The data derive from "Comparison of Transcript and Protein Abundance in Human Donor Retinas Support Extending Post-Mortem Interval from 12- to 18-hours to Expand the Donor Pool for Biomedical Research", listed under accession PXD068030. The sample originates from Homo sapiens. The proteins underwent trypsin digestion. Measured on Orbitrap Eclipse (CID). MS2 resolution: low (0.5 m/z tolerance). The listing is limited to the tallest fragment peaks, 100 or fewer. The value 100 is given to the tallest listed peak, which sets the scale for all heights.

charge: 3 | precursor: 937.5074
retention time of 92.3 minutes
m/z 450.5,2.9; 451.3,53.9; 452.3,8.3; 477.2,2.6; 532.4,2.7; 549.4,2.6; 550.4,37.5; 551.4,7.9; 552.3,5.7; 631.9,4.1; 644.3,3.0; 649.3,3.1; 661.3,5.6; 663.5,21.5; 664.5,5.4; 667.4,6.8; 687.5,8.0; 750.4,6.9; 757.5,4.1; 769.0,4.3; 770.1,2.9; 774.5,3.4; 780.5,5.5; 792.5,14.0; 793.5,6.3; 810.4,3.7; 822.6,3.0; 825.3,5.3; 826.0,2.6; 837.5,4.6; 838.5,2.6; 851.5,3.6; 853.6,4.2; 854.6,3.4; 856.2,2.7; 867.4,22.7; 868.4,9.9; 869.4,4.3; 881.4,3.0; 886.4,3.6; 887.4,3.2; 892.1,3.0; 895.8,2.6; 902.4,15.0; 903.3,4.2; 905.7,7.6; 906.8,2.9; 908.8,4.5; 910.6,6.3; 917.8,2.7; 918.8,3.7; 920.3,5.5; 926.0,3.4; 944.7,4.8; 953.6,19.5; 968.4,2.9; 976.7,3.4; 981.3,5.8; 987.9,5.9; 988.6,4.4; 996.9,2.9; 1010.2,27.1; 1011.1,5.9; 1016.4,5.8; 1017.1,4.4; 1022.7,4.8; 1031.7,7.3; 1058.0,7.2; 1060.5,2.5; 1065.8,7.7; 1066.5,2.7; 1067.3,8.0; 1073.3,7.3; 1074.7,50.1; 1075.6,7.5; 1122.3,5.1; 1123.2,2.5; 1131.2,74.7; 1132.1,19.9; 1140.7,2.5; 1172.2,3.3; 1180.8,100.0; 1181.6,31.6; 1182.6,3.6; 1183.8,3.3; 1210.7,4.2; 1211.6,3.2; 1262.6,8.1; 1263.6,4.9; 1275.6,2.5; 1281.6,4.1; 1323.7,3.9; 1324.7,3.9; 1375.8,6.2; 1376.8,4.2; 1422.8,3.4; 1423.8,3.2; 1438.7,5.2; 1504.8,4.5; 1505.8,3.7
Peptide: [+304.2071]-GDEGGFAPNILENSEALELVK[+304.2071] 99%
Explained intensity: 57%; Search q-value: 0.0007; Cleavage: one end was not made by the enzyme; Residues the ladder does not order: G1-D2, E3-F6, A7-I10, N13-E15
Peak annotations:
* 451.3 = y1
* 550.4 = y2
* 663.5 = y3
* 792.5 = y4
* 976.7 = y6
* 477.2 = b2
* 867.4 = b6
* 1262.6 = b10
* 1375.8 = b11
* 1504.8 = b12
* 953.6 = b16^2+
* 1010.2 = b17^2+
* 1131.2 = b19^2+
* 1180.8 = b20^2+
* 532.4 = y2-H2O
* 774.5 = y4-H2O
* 1074.7 = y17^2+ or b18^2+
* 452.3 = y1 M+1
* 551.4 = y2 M+1
* 664.5 = y3 M+1
* 793.5 = y4 M+1
* 868.4 = b6 M+1
* 1263.6 = b10 M+1
* 1376.8 = b11 M+1
* 1505.8 = b12 M+1